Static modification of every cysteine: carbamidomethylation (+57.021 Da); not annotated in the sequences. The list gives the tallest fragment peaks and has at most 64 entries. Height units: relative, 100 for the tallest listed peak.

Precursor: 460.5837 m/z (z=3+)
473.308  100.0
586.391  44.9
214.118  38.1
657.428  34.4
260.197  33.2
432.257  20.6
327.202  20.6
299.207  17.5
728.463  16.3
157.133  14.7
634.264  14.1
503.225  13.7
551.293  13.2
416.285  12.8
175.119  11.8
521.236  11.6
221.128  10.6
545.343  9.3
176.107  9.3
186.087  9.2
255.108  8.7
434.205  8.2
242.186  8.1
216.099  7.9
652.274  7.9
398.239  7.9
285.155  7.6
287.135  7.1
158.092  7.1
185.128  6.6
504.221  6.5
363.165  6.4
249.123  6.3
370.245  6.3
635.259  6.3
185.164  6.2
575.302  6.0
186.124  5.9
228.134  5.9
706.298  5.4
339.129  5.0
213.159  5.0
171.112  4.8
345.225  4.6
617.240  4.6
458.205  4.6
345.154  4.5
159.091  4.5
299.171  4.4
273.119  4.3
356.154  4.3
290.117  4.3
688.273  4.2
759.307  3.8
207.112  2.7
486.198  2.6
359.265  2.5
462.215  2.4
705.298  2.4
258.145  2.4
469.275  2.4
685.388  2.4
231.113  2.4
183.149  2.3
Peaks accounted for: 260.197 y2, 359.265 y3, 416.285 y4, 473.308 y5, 586.391 y6, 657.428 y7, 728.463 y8, 249.123 b2, 363.165 b3, 434.205 b4, 521.236 b5, 652.274 b6, 242.186 y2-H2O, 231.113 b2-H2O, 345.154 b3-H2O, 503.225 b5-H2O, 634.264 b6-H2O, 705.298 b7-H2O, 221.128 a2, 157.133 int(AI-CO), 158.092 int(NA-CO), 171.112 int(IG), 185.128 int(AI), 185.164 int(VL-CO), 186.087 int(NA), 213.159 int(VL), 214.118 int(GGV), 216.099 int(TN), 228.134 int(IGG), 255.108 int(NAS-H2O), 273.119 int(NAS), 287.135 int(TNA), 290.117 int(ASM), 299.171 int(AIGG), 327.202 int(IGGV)
Best hit: FTNASMAAIGGVLK (high, 99%)
PTMs: none; Chemical formula: C61H102N16O18S; Explained intensity: 73%; Protein match: Valine--tRNA ligase (valS, Q5LP30); Location: 686-699; Order not shown by the fragments: F1-T2, L13-K14

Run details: Organisms in this study: Alteromonas macleodii and Ruegeria pomeroyi DSS-3. Sample details: strain: DSS-3; material: cells; medium: acetate. Cleavage enzyme: trypsin. The experiment used Orbitrap Fusion as its mass spectrometer.